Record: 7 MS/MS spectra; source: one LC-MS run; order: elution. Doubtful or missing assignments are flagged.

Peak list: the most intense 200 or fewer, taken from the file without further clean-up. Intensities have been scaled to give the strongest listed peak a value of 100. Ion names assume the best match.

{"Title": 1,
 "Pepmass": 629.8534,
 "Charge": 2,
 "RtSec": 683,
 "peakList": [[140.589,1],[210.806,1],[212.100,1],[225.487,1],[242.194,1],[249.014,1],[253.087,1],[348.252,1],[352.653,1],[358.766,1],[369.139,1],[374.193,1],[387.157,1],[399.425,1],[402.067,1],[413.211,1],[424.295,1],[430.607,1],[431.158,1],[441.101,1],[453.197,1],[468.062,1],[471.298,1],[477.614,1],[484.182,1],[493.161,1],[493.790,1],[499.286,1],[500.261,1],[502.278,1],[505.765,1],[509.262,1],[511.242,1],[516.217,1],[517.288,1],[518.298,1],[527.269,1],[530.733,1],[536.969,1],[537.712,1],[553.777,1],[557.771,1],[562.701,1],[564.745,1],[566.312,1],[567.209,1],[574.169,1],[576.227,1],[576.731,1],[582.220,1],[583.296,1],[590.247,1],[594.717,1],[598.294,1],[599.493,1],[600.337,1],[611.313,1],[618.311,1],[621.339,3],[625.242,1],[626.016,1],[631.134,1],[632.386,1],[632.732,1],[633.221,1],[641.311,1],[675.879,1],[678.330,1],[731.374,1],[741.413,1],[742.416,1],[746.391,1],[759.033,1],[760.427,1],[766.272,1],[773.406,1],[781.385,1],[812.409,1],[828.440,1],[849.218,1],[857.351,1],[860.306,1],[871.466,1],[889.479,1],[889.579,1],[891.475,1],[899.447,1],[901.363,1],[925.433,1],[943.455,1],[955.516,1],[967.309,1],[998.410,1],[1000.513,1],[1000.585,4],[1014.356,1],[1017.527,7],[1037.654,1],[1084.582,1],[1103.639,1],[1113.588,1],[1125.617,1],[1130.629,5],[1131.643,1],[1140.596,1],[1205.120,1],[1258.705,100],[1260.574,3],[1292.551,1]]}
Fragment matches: 518.298 [y4]; 760.427 [y6 +EI]; 889.479 [y7 +E]; 1017.527 [y8 +Q]; 509.262 [y8++]; 1130.629 [y9 +I]; 499.286 [b4]; 741.413 [b6 +EI]; 828.440 [b7 +S]; 1084.582 [b9 +QK]; 871.466 [y7-H2O]; 1000.513 [y8-NH3]; 500.261 [y8-H2O++]; 1113.588 [y9-NH3]; 611.313 [b5-NH3]; 621.339 [precursor-NH3++]; 1258.705 [precursor]; 742.416 [b6 iso1]
Peptide: KIQEEISQKR - 99%
Elemental formula: C53H95N17O18
Calculated monoisotopic mass: 1257.7041 Da
Precursor mass error: -9.4 ppm
Bond coverage: 7 of 9
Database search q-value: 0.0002
Neutral mass: 1257.692 Da

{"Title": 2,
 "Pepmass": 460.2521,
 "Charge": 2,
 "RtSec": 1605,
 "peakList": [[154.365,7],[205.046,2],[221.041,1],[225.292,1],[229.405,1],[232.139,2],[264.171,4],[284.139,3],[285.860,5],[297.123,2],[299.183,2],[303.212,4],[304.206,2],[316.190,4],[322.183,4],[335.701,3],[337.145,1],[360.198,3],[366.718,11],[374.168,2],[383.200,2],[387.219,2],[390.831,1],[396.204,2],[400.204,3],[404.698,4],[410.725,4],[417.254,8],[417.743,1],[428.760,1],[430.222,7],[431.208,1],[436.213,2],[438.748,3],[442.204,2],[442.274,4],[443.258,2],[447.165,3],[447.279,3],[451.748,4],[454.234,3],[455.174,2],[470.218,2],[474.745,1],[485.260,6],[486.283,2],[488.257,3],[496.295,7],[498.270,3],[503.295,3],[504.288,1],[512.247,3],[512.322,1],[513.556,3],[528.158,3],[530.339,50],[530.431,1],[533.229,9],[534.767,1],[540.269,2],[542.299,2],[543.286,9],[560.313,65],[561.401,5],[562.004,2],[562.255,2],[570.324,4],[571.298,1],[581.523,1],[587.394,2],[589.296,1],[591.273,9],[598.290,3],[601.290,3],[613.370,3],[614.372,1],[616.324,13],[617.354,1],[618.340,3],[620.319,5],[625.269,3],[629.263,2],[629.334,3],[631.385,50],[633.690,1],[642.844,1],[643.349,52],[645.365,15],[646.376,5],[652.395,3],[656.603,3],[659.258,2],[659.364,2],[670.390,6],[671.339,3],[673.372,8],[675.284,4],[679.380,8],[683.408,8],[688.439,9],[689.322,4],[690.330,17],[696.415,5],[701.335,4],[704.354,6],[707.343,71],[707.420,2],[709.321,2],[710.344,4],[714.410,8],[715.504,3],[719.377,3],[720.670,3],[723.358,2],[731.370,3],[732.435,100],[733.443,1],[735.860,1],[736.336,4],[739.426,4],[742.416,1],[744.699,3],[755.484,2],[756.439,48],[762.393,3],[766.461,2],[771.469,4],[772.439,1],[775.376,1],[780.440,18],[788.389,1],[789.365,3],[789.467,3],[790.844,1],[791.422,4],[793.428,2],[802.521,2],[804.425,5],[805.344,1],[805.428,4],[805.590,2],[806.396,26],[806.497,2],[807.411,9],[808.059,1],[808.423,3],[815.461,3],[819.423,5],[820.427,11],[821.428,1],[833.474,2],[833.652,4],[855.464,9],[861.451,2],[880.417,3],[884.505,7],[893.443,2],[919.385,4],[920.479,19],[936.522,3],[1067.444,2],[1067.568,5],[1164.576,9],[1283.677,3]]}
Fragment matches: 232.139 [y2 +GR]; 503.295 [y5 +GTL]; 560.313 [y6 +G]; 707.343 [y7 +M(ox)]; 820.427 [y8 +L]; 410.725 [y8++]; 360.198 [b3 +VLM(ox)]; 542.299 [y6-H2O]; 543.286 [y6-NH3]; 643.349 [y7-CH4SO]; 690.330 [y7-NH3]; 756.439 [y8-CH4SO]; 451.748 [precursor-NH3++]; 821.428 [y8 iso1]
Peptide: VLM(ox)GGTLGR - 90%
Elemental formula: C38H70N12O12S
Calculated monoisotopic mass: 918.4957 Da
Precursor mass error: -6.6 ppm
Bond coverage: 5 of 8
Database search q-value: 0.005
Neutral mass: 918.490 Da

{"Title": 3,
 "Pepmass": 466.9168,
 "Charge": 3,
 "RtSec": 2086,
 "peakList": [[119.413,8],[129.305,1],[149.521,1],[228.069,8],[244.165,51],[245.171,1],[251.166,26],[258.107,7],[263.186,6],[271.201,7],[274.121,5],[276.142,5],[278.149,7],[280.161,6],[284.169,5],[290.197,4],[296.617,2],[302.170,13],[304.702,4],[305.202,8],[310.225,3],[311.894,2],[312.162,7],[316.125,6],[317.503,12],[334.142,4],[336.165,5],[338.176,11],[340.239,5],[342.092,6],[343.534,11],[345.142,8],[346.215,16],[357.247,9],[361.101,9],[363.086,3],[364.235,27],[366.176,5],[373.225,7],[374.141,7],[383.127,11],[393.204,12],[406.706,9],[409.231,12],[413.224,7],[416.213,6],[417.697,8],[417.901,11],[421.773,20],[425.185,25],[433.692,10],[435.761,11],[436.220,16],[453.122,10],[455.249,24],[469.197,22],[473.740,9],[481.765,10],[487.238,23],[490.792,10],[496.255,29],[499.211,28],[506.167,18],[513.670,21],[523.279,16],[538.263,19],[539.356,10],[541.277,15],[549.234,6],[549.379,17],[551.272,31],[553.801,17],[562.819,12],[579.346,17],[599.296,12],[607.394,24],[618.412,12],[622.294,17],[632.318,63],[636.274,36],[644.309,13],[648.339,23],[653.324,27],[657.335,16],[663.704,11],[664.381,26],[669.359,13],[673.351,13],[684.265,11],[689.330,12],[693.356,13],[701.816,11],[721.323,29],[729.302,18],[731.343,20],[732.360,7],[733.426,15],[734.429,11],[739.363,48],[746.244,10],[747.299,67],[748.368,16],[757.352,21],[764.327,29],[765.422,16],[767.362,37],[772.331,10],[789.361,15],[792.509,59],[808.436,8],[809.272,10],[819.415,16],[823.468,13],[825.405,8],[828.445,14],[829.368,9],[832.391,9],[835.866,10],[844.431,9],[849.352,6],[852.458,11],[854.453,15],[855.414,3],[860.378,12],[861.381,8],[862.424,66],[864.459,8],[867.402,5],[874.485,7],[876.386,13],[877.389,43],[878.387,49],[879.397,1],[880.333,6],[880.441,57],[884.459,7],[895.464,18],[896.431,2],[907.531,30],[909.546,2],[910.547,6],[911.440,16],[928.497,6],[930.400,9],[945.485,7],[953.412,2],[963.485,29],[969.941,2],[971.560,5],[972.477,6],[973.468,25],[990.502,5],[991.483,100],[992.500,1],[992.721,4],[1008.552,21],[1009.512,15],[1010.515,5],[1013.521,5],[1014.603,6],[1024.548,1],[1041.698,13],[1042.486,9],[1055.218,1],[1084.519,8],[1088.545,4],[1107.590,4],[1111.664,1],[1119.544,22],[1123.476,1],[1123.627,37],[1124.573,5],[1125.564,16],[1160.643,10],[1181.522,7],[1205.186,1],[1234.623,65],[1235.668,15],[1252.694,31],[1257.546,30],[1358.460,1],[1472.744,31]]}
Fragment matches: 244.165 [y2 +PK]; 357.247 [y3 +L]; 607.394 [y5 +HL]; 792.509 [y7 +GK]; 907.531 [y8 +D]; 1123.627 [y10 +DT]; 1042.486 [b9]; 553.801 [y10-NH3++]; 374.141 [b3-NH3]; 1234.623 [b11-H2O]; 245.171 [y2 iso1]
Peptide: FQDTDGKHLLPK - 90%
Elemental formula: C63H99N17O19
Calculated monoisotopic mass: 1397.7303 Da
Precursor mass error: -1.2 ppm
Bond coverage: 6 of 11
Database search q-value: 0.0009
Neutral mass: 1397.729 Da

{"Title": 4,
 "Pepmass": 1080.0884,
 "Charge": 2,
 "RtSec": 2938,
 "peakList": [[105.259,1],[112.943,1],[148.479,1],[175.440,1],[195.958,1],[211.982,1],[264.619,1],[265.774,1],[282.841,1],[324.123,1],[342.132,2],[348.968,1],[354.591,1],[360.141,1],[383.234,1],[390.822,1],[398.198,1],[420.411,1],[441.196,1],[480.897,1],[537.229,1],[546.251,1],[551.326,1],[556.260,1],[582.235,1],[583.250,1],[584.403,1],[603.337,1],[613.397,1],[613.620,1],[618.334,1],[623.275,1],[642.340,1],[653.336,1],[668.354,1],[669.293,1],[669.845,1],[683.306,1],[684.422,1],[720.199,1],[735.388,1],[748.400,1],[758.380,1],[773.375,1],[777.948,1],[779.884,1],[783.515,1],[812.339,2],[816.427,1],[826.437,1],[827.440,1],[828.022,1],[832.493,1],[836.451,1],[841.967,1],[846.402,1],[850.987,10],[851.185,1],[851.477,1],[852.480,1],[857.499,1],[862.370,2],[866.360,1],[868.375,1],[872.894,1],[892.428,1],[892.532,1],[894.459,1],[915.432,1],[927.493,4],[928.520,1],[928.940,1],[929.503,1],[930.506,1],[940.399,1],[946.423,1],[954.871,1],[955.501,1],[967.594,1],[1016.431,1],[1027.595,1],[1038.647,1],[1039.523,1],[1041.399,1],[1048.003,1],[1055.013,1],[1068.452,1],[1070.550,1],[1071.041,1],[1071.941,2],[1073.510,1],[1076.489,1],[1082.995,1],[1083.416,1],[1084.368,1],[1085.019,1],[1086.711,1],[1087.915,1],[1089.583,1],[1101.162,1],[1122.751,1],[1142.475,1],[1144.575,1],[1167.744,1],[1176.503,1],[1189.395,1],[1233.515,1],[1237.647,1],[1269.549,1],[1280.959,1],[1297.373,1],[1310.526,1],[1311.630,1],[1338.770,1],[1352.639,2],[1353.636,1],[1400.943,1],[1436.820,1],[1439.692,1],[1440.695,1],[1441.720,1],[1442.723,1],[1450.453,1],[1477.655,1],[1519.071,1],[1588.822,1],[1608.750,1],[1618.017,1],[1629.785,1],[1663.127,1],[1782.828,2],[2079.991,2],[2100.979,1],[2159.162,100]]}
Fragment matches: 613.397 [y6]; 967.594 [y9 +PEK]; 1038.647 [y10 +A]; 1338.770 [y14]; 850.987 [y18++]; 360.141 [b3 +(ac)-SET]; 556.260 [b5 +VP]; 892.428 [b9]; 841.967 [y18-H2O++]; 342.132 [b3-H2O]; 441.196 [b4-H2O]; 2159.162 [precursor]
Peptide: (ac)-SETVPPAPAASAAPEKPLAGKK - 60%
Neutral mass: 2158.162 Da

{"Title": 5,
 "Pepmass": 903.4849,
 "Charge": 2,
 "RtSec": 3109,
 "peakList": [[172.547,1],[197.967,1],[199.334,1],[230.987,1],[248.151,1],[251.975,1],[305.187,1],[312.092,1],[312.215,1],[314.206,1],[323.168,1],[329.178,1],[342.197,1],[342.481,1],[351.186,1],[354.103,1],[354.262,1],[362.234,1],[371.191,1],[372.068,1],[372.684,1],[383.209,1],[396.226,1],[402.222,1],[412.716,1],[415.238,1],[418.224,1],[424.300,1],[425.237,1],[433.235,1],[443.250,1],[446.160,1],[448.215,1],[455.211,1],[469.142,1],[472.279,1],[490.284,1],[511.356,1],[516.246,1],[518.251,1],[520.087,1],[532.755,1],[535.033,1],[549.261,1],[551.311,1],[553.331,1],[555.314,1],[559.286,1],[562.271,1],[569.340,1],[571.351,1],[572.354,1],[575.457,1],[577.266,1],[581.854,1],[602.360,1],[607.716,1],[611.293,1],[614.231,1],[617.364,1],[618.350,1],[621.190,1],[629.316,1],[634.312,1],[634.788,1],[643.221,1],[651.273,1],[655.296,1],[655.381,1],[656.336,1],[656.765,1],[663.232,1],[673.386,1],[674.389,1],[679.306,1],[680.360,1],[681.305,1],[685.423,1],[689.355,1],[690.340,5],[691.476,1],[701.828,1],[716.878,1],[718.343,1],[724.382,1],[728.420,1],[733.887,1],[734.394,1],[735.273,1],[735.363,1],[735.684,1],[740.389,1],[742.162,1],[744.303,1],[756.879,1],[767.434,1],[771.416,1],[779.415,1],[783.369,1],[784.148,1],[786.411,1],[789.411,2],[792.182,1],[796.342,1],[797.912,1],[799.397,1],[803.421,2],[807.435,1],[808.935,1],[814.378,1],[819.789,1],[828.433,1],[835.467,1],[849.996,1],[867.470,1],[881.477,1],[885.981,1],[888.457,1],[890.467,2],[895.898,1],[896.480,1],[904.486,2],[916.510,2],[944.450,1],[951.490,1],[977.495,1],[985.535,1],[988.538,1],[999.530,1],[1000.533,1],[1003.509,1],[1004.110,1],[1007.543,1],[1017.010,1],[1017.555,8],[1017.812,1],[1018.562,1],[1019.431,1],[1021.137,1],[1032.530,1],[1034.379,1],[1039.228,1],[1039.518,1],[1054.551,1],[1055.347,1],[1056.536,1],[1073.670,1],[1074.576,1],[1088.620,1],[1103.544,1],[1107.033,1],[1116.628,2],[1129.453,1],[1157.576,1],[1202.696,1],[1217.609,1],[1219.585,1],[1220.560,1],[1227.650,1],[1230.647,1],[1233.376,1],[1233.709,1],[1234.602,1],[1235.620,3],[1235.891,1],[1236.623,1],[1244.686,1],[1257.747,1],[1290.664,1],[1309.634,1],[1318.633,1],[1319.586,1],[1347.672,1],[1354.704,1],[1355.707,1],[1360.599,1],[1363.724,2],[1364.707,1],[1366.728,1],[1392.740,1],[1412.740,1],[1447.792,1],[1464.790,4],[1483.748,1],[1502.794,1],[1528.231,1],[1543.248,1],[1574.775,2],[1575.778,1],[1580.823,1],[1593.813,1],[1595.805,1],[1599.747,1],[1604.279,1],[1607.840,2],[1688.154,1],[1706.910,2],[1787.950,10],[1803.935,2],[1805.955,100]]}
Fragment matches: 789.411 [y7]; 1003.509 [y9 +LT]; 342.197 [b3 +LEV]; 569.340 [b5 +IN]; 803.421 [b7 +SF]; 916.510 [b8 +L]; 1017.555 [b9 +T]; 1290.664 [b12 +DAS]; 985.535 [y9-H2O]; 724.382 [y13-NH3++]; 551.311 [b5-H2O]; 786.411 [b7-NH3]; 314.206 [a3]; 1805.955 [precursor]; 1018.562 [b9 iso1]
Peptide: LEVINSFLTDASQGRR - 60%
Neutral mass: 1804.955 Da

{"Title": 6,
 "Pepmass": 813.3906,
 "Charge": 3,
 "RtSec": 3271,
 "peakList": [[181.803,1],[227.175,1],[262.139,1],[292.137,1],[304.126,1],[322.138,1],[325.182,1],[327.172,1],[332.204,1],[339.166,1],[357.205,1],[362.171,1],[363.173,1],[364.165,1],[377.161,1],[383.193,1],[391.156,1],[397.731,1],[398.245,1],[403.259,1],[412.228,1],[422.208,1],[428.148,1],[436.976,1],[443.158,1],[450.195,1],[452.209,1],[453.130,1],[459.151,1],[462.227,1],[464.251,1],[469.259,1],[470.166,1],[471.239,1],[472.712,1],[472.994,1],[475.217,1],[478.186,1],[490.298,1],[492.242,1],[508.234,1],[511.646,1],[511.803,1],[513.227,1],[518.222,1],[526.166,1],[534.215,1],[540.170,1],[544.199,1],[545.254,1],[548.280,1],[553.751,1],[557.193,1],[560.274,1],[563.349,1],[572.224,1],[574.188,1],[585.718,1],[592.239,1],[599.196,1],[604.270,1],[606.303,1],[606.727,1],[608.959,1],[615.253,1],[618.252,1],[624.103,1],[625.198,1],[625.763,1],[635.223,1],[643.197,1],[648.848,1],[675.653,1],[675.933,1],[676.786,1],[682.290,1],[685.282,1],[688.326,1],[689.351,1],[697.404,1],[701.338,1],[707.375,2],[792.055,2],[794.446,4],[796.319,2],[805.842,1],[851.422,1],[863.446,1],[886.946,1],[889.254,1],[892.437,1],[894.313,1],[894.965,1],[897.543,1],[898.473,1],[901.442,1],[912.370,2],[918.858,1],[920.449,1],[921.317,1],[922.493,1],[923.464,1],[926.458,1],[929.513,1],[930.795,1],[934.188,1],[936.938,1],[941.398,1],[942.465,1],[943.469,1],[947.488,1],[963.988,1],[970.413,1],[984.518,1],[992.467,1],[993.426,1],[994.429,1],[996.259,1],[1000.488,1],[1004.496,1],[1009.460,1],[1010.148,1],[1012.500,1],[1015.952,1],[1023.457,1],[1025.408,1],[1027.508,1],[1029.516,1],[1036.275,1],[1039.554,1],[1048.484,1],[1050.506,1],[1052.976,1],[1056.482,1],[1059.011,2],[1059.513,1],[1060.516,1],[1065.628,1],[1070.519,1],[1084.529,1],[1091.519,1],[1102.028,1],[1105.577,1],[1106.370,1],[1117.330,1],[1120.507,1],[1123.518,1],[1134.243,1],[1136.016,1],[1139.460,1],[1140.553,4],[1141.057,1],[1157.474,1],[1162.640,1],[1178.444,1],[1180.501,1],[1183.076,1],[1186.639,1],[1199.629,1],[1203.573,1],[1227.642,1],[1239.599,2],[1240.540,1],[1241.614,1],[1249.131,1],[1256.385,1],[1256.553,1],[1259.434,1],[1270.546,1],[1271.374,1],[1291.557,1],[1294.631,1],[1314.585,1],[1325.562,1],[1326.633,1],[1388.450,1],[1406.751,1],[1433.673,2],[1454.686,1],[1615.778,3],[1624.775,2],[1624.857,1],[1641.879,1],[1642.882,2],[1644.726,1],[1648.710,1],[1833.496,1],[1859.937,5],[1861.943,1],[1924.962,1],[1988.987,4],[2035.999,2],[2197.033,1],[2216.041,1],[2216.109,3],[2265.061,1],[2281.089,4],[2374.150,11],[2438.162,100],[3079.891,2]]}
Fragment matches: 697.404 [y6]; 794.446 [y7 +P]; 397.731 [y7++]; 471.239 [y8++ +M(ox)]; 1070.519 [y9 +E]; 707.375 [y12++ +SKK]; 1641.879 [y14 +DI]; 894.965 [y15++ +M(ox)]; 1859.937 [y16 +A]; 1988.987 [y17 +E]; 1059.011 [y18++ +Q]; 1140.553 [y19++ +Y]; 322.138 [b3 +SAY]; 450.195 [b4 +Q]; 1025.408 [b9]; 1240.540 [b11 +SK]; 1644.726 [b14 +KEM(ox)]; 923.464 [y8-H2O]; 1624.857 [y14-NH3]; 1050.506 [y18-NH3++]; 2216.109 [y19-CH4SO]; 304.126 [b3-H2O]; 894.313 [b8-H2O]; 1123.518 [b20-H2O++]; 2438.162 [precursor]; 1059.513 [y18++ iso1]; 1141.057 [y19++ iso1]
Peptide: SAYQEAM(ox)DISKKEM(ox)PPTNPIR - 90%
Elemental formula: C103H168N28O36S2
Calculated monoisotopic mass: 2437.1617 Da
Precursor mass error: -4.8 ppm
Bond coverage: 12 of 20
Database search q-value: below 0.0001
Neutral mass: 2437.150 Da

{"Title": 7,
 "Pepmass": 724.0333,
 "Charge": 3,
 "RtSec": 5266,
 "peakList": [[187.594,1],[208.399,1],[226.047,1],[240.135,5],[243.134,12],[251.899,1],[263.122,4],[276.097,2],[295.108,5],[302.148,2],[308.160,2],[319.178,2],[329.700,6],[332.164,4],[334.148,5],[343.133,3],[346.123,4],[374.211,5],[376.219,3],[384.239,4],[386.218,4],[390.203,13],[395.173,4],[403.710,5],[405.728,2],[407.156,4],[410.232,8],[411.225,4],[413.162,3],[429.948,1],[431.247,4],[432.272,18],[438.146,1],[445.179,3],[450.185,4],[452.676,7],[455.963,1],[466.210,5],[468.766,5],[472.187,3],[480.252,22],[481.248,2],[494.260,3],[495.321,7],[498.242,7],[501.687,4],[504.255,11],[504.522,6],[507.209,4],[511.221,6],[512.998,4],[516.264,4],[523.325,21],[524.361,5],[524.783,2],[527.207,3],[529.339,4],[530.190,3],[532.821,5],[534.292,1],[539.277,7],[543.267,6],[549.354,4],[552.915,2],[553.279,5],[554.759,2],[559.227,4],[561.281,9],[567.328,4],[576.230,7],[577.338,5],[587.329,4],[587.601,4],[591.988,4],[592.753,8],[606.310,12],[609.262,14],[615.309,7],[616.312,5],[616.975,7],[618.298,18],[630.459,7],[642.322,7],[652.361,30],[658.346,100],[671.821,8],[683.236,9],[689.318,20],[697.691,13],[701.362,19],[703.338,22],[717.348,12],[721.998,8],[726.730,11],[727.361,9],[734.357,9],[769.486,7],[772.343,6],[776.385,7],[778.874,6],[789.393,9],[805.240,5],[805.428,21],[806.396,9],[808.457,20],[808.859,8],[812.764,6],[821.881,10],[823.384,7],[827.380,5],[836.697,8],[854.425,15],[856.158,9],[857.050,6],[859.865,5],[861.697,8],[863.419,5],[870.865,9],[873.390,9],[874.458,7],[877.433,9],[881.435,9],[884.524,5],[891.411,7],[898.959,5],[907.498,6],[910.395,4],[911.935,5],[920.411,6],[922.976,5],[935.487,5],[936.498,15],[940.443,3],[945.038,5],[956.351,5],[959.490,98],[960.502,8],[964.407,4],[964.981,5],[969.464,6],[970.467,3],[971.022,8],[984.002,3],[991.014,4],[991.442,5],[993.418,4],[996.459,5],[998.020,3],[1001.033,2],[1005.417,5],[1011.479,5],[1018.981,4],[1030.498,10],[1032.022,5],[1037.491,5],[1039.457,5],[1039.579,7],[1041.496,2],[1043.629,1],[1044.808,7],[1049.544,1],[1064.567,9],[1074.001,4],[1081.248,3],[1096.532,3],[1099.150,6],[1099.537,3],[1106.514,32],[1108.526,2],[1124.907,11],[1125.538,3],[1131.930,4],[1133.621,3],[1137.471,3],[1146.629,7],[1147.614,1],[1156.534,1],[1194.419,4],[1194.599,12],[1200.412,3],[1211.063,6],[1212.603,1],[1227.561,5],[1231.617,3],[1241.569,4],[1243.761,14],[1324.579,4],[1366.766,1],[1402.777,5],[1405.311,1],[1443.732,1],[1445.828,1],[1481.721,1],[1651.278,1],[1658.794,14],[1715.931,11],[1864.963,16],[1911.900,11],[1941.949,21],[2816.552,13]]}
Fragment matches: 658.346 [y6]; 805.428 [y7 +F]; 959.490 [y9 +PG]; 480.252 [y9++]; 1106.514 [y10 +M(ox)]; 964.981 [y18++]; 410.232 [b5]; 523.325 [b6 +L]; 652.361 [b7 +E]; 808.457 [b9 +GV]; 936.498 [b10 +Q]; 1064.567 [b11 +Q]; 1911.900 [y18-NH3]; 1194.599 [b12-NH3]; 240.135 [int APA]; 302.148 [int PGF]; 960.502 [y9 iso1]
Peptide: LGAPALEGVQQM(ox)PGFPEGSLR - 90%
Elemental formula: C95H152N26O30S
Calculated monoisotopic mass: 2169.0888 Da
Precursor mass error: -5.0 ppm
Bond coverage: 10 of 20
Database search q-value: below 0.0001
Neutral mass: 2169.078 Da

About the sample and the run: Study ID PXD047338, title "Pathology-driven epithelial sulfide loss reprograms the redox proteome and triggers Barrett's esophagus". The biological material was derived from Homo sapiens. Experimental condition: material: esophageal biopsy. Digestion was done with trypsin. Spectrometer: timsTOF Pro 2.